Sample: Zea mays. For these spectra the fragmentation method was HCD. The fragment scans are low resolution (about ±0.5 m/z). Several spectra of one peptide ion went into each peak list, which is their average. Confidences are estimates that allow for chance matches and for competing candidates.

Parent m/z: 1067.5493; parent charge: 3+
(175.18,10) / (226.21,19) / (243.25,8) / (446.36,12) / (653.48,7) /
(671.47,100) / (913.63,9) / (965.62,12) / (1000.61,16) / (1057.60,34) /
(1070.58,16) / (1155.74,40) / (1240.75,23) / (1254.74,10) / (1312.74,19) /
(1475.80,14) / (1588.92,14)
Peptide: IFHGNQTSNAGLAYLSGQSVVGSAGLPQVEAK
Conf.: toss-up, 60%
Peak labels: [(446.36, "y4"), (671.47, "y6"), (1155.74, "y12"), (1254.74, "y13"), (1070.58, "b10"), (1240.75, "b12"), (653.48, "y6-H2O"), (243.25, "b2-H2O")]